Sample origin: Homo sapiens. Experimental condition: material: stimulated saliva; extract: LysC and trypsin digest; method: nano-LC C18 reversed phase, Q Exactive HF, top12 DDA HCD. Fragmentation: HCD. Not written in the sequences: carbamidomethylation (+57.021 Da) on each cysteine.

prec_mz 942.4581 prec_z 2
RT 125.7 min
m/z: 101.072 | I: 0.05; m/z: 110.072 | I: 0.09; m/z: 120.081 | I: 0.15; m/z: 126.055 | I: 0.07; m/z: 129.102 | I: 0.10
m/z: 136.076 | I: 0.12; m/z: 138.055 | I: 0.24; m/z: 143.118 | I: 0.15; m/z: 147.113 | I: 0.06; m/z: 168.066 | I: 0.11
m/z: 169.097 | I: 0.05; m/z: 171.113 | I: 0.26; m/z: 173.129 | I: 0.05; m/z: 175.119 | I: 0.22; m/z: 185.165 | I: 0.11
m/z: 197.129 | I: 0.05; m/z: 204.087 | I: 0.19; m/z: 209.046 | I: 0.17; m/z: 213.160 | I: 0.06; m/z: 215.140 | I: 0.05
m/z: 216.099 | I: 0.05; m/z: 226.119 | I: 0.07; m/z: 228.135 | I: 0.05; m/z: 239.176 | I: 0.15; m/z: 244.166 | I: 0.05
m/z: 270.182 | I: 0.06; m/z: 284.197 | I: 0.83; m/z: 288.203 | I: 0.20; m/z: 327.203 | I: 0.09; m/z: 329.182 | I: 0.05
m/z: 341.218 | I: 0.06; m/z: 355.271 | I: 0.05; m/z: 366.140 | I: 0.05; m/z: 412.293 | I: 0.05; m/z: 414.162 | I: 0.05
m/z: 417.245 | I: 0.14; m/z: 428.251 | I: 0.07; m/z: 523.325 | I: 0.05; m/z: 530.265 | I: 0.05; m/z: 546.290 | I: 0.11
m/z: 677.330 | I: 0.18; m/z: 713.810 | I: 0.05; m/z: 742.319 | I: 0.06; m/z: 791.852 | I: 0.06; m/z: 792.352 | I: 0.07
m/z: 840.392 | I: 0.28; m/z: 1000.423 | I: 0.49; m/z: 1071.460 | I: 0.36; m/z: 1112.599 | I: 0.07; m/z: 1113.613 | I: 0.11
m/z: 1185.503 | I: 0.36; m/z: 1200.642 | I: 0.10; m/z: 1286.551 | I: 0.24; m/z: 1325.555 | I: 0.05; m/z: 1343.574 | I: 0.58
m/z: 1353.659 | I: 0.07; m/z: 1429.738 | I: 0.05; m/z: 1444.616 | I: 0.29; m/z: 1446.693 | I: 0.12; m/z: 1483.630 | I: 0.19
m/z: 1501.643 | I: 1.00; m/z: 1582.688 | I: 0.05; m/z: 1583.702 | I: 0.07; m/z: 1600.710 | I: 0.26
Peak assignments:
175.119 → y1 +R
288.203 → y2 +L
417.245 → y3 +E
546.290 → y4 +E
677.330 → y5 +M
840.392 → y6 +Y
1000.423 → y7 +C
1071.460 → y8 +A
1185.503 → y9 +N
1286.551 → y10 +T
1343.574 → y11 +G
1444.616 → y12 +T
1501.643 → y13 +G
1600.710 → y14 +V
171.113 → b2 +GL
284.197 → b3 +I
1325.555 → y11-18
713.810 → y12-18^2
1483.630 → y13-18
742.319 → y13-18^2
1582.688 → y14-18
791.852 → y14-18^2
792.352 → y14-17^2
523.325 → b6-18
143.118 → a2
185.165 → internal IV-28
213.160 → internal IV
216.099 → internal TN
270.182 → internal IVG
136.076 → immonium Y
1583.702 → y14-18 M+1
Best hit: GLIVGTGTNACYMEELR
Est. probability: 99%
Other possibilities: none found
PTMs: only the fixed ones
Molecular formula: C79H130N22O27S2
Error: +5.3 ppm
Bonds covered: 15 of 16
Protein match: Hexokinase-3 (HK3, P52790)
Protein's organism: Homo sapiens
Observed mass: 1882.902 Da
Residues the ladder does not order: G1-L2